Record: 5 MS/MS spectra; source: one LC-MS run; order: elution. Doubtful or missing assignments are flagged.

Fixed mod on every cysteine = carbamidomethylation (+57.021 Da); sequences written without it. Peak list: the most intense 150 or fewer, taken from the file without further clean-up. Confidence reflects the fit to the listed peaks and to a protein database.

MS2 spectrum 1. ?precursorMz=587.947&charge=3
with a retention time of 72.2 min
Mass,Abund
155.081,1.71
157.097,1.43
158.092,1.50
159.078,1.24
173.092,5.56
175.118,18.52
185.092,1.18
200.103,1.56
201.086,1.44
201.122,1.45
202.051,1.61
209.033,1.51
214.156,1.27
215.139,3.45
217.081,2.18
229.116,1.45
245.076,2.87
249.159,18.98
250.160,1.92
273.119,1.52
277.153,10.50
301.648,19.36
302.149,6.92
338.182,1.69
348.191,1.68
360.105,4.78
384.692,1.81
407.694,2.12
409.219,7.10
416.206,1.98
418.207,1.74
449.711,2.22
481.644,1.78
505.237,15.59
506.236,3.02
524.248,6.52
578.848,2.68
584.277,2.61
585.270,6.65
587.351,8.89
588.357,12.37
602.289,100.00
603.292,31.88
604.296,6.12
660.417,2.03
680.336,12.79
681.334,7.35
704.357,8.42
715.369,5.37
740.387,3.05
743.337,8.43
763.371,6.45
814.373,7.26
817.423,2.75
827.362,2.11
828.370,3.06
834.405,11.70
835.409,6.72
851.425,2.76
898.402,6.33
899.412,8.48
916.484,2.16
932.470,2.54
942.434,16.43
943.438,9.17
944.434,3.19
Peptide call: no reliable match

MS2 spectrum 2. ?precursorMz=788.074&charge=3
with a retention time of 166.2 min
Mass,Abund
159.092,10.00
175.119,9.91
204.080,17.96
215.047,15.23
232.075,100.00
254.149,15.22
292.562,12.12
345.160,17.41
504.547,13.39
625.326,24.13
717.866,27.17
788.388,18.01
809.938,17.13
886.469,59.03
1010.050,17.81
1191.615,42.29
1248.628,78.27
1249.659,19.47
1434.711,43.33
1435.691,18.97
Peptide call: no reliable match

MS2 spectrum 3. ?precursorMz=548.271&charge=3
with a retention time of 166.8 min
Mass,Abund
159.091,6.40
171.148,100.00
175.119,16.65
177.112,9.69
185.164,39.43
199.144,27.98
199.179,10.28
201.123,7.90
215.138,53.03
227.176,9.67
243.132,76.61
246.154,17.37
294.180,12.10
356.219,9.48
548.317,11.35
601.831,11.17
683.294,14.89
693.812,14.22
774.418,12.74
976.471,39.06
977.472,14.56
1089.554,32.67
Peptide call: none found

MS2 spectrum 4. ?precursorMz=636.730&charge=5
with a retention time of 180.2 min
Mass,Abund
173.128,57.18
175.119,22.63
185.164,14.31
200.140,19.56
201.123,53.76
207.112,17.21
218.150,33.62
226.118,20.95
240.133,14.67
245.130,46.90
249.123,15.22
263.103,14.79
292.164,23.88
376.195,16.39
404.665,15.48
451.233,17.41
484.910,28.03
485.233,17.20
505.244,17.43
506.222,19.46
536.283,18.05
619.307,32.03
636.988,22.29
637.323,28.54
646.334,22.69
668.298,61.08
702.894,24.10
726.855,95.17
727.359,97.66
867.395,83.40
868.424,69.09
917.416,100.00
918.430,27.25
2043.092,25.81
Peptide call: unidentified

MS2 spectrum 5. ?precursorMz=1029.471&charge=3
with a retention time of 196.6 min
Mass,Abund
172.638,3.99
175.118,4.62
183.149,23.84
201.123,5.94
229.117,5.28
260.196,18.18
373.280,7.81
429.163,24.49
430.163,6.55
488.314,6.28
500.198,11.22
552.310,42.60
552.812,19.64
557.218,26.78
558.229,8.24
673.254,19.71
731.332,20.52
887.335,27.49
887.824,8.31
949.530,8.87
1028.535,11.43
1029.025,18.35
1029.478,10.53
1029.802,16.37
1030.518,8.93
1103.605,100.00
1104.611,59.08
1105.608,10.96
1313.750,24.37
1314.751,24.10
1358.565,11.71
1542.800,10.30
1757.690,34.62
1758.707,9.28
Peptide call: no confident match

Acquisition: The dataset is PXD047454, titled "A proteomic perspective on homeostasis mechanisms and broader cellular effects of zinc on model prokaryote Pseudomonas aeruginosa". The sample material stems from Pseudomonas aeruginosa PAO1. Proteomic study of how zinc availability affects Pseudomonas aeruginosa, comparing cultures grown in M9 minimal medium with or without 14.2 µM added Zn2+. Strain MPAO1 and a cntM knockout unable to make the zinc-complexing metabolite pseudopaline were used, with biological triplicates analysed by both DDA and DIA. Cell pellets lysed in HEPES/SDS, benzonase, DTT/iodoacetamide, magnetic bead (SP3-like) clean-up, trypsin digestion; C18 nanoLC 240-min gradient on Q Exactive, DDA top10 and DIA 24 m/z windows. Sample details: material: cells; medium: M9 minimal medium; time: 16 h (mid-log phase). Protease used: trypsin. Instrument for these spectra: Q Exactive.